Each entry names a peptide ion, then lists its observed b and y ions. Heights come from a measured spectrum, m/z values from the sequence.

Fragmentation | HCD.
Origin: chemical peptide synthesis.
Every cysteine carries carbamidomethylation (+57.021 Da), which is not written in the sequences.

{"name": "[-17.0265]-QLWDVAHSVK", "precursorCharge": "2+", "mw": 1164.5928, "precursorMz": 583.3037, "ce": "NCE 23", "masses": [147.113, 246.181, 320.692, 333.213, 378.206, 411.203, 470.272, 471.246, 526.230, 541.309, 625.298, 640.378, 696.335, 755.405, 833.394, 920.426, 941.484, 1019.495], "heights": [250, 80, 50, 320, 60, 230, 350, 739, 749, 999, 250, 509, 90, 529, 150, 110, 70, 180], "label": ["y1", "y2", "y6(2+)", "y3", "y7(2+)", "b3", "y4", "y8(2+)", "b4", "y5", "b5", "y6", "b6", "y7", "b7", "b8", "y8", "b9"]}

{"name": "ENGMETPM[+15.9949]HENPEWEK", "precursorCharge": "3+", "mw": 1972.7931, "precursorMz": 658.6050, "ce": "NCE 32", "masses": [147.113, 244.093, 276.155, 301.114, 344.669, 462.235, 534.741, 591.277, 608.259, 656.785, 688.330, 707.309, 771.830, 802.373, 837.350, 865.861, 931.416, 1043.392, 1068.474, 1215.510, 1312.563], "heights": [390, 140, 210, 110, 40, 300, 240, 50, 100, 999, 350, 450, 160, 190, 60, 170, 160, 40, 260, 30, 100], "label": ["y1", "b2", "y2", "b3", "y5(2+)", "y3", "y8(2+)", "y4", "y9(2+)", "y10(2+)", "y5", "y11(2+)", "y12(2+)", "y6", "y13(2+)", "y14(2+)", "y7", "b9", "y8", "y9", "y10"]}

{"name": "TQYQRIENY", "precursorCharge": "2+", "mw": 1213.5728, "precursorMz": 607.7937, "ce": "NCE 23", "masses": [182.081, 230.114, 296.124, 393.177, 395.714, 425.167, 460.235, 493.241, 517.257, 521.235, 538.251, 557.270, 677.337, 694.352, 790.421, 822.410, 919.463, 985.474, 1033.506], "heights": [100, 859, 310, 100, 10, 70, 80, 50, 300, 40, 30, 50, 90, 130, 170, 210, 360, 999, 80], "label": ["y1", "b2", "y2", "b3", "b6(2+)", "y3", "b7(2+)", "y7(2+)", "b8(2+)", "b4", "y4", "y8(2+)", "b5", "y5", "b6", "y6", "b7", "y7", "b8"]}

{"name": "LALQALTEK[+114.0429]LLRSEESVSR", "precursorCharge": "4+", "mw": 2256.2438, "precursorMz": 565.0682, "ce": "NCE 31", "masses": [175.119, 185.128, 262.151, 298.213, 361.219, 426.271, 448.251, 473.263, 475.239, 497.308, 516.278, 531.781, 549.960, 577.294, 587.655, 588.323, 598.356, 611.334, 654.020, 691.715, 706.337, 709.392, 715.394, 773.913, 793.369, 824.437, 880.979, 916.497, 980.527], "heights": [20, 450, 30, 40, 10, 50, 60, 40, 140, 110, 30, 230, 140, 70, 60, 310, 20, 70, 150, 260, 20, 320, 120, 260, 50, 699, 460, 999, 200], "label": ["y1", "b2", "y2", "b3", "y3", "b4", "y4", "y11(3+)", "y8(2+)", "b5", "y12(3+)", "y9(2+)", "y13(3+)", "y5", "y14(3+)", "y10(2+)", "b10(2+)", "y15(3+)", "y16(3+)", "y17(3+)", "y6", "y11(2+)", "y18(3+)", "y12(2+)", "y7", "y13(2+)", "y14(2+)", "y15(2+)", "y16(2+)"]}

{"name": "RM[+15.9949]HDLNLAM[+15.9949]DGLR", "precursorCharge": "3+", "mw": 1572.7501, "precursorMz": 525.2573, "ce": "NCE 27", "masses": [175.119, 221.105, 278.618, 304.144, 335.160, 339.666, 345.224, 392.182, 396.208, 441.203, 448.724, 453.229, 460.251, 484.243, 556.230, 557.760, 607.287, 615.274, 643.784, 669.314, 678.324, 783.357, 791.408, 896.441, 905.451, 1018.535], "heights": [24, 12, 285, 48, 202, 83, 119, 999, 71, 36, 511, 24, 131, 190, 131, 48, 392, 24, 12, 71, 500, 155, 143, 36, 143, 12], "label": ["y1", "b3(2+)", "b4(2+)", "b2", "b5(2+)", "y6(2+)", "y3", "b6(2+)", "y7(2+)", "b3", "b7(2+)", "y8(2+)", "y4", "b8(2+)", "b4", "b9(2+)", "y5", "b10(2+)", "b11(2+)", "b5", "y6", "b6", "y7", "b7", "y8", "y9"]}

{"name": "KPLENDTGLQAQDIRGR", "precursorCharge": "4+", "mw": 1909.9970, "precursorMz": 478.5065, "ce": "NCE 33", "masses": [175.119, 226.155, 232.140, 251.166, 308.680, 339.239, 349.179, 352.868, 372.709, 399.703, 408.228, 428.214, 468.282, 472.257, 501.326, 528.799, 557.310, 582.325, 607.834, 616.353, 665.347, 697.352, 855.421, 968.505], "heights": [60, 60, 50, 450, 40, 70, 30, 10, 100, 50, 639, 20, 70, 999, 80, 270, 949, 60, 140, 20, 20, 150, 150, 20], "label": ["y1", "b2", "y2", "y4(2+)", "y5(2+)", "b3", "b6(2+)", "y9(3+)", "y6(2+)", "b7(2+)", "y7(2+)", "b8(2+)", "b4", "y8(2+)", "y4", "y9(2+)", "y10(2+)", "b5", "y11(2+)", "y5", "y12(2+)", "b6", "b8", "b9"]}

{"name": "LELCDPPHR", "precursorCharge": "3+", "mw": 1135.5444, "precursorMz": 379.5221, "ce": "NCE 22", "masses": [175.119, 205.119, 243.134, 253.645, 312.178, 356.218, 391.174, 409.231, 447.716, 506.283, 512.237, 621.310, 631.276, 781.341], "heights": [70, 50, 430, 779, 20, 20, 240, 260, 480, 999, 110, 200, 80, 130], "label": ["y1", "y3(2+)", "b2", "y4(2+)", "y2", "b3", "y6(2+)", "y3", "y7(2+)", "y4", "y8(2+)", "y5", "b5", "y6"]}

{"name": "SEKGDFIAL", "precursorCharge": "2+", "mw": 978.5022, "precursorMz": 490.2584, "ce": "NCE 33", "masses": [132.102, 203.139, 217.082, 332.650, 345.177, 402.198, 517.225, 664.294, 763.435, 777.378, 848.415], "heights": [859, 749, 30, 10, 50, 40, 210, 999, 30, 460, 140], "label": ["y1", "y2", "b2", "b6(2+)", "b3", "b4", "b5", "b6", "y7", "b7", "b8"]}

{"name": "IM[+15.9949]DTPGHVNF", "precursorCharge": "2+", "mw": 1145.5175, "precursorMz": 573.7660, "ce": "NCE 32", "masses": [166.086, 261.127, 280.129, 335.669, 376.154, 379.198, 384.671, 434.205, 477.201, 491.227, 516.257, 573.278, 631.276, 670.331, 768.334, 771.378, 867.403, 886.405, 981.446, 1033.441], "heights": [120, 290, 150, 30, 190, 30, 210, 50, 100, 50, 150, 200, 50, 999, 120, 260, 40, 350, 10, 240], "label": ["y1", "b2", "y2", "y6(2+)", "b3", "y3", "b7(2+)", "b8(2+)", "b4", "b9(2+)", "y4", "y5", "b6", "y6", "b7", "y7", "b8", "y8", "b9", "y9"]}

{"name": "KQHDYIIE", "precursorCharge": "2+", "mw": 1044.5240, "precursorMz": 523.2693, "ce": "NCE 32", "masses": [148.060, 255.127, 257.161, 261.145, 336.659, 393.201, 394.220, 449.743, 509.247, 672.310, 785.394, 898.478], "heights": [400, 40, 50, 440, 200, 400, 40, 140, 110, 490, 999, 100], "label": ["y1", "b4(2+)", "b2", "y2", "b5(2+)", "b6(2+)", "b3", "b7(2+)", "b4", "b5", "b6", "b7"]}

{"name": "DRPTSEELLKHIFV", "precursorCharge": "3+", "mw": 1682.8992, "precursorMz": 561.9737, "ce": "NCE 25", "masses": [118.086, 265.155, 272.135, 343.659, 378.239, 378.742, 408.180, 435.284, 464.722, 470.236, 499.805, 515.298, 521.264, 557.268, 643.393, 653.841, 686.310, 706.893, 710.383, 756.477, 783.917, 815.353, 869.561, 928.437, 1041.521, 1169.616], "heights": [60, 370, 30, 20, 20, 40, 60, 50, 50, 10, 60, 30, 20, 30, 80, 300, 90, 30, 999, 90, 190, 170, 30, 70, 20, 30], "label": ["y1", "y2", "b2", "b6(2+)", "y3", "y6(2+)", "b7(2+)", "y7(2+)", "b8(2+)", "b4", "y8(2+)", "y4", "b9(2+)", "b5", "y5", "b11(2+)", "b6", "y12(2+)", "b12(2+)", "y6", "b13(2+)", "b7", "y7", "b8", "b9", "b10"]}

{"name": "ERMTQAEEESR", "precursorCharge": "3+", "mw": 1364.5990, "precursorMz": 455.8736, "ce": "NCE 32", "masses": [175.119, 262.151, 286.151, 323.652, 359.171, 391.194, 417.191, 518.239, 520.236, 646.298, 649.279, 717.335, 720.316, 846.377, 848.374, 975.420], "heights": [150, 529, 90, 40, 30, 430, 80, 300, 999, 519, 679, 320, 549, 80, 20, 10], "label": ["y1", "y2", "b2", "b5(2+)", "b6(2+)", "y3", "b3", "b4", "y4", "b5", "y5", "b6", "y6", "b7", "y7", "b8"]}